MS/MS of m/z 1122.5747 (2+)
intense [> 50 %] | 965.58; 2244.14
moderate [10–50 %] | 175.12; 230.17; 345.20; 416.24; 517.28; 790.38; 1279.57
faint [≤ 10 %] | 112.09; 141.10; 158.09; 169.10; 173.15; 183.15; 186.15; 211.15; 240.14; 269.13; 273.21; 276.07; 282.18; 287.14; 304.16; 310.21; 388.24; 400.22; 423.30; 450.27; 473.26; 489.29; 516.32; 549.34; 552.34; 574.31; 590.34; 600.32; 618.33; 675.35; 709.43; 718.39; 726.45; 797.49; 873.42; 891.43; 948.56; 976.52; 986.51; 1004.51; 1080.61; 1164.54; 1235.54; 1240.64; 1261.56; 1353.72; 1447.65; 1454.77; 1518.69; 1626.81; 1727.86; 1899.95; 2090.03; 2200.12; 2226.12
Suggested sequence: (+229.16)-DATTGDTLC(+57.02)DPAAPIVLER [99%]
Modifications: a TMT 6/10/11-plex tag on the N-terminus and carbamidomethylation on C9
Molecular formula: C92[13C]4H159N24[15N]O34S
Precursor error: +1.9 ppm
Matched intensity: 93%
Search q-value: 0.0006
Organism: Cupriavidus necator
Fragment assignments:
y9	965.58
prec	2244.14
b10	1279.57
b6	790.38
b1	345.20
y1	175.12
b2	416.24
tag ion	230.17
b3	517.28
y6	726.45
y13	1454.77
b7	891.43
internal-PIV	310.21
internal-PI	211.15
b8	1004.51
a2	388.24
b4	618.33
internal-PI-CO	183.15
internal-PAA	240.14
y11	1240.64
b13	1518.69
y15	1626.81
b9	1164.54
b10-H2O	1261.56
a3	489.29
y6-NH3	709.43
y7	797.49
b5	675.35
internal-PA	169.10
internal-PAAPI	450.27
b12	1447.65
y16	1727.86
internal-PAAPIV	549.34
y10	1080.61
y18	1899.95
y2	304.16
a4	590.34
y4	516.32
y9-NH3	948.56
y12	1353.72
y1-NH3	158.09
b7-H2O	873.42
internal-PIVL	423.30
a8	976.52
imm. R-NH3	112.09
y2-NH3	287.14
b4-H2O	600.32
internal-API	282.18
internal-C(+57.02)D	276.07
internal-PA-CO	141.10
y3-NH3	400.22
internal-PIVLE	552.34
b8-H2O	986.51

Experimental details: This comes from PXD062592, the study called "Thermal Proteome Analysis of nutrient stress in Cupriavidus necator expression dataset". Taxonomy: Cupriavidus necator H16. Recorded for this sample: strain: H16; material: cells. Protease used: trypsin. These spectra were measured on Q Exactive. Fragments with a clear isotope pattern were recalculated as singly charged ions.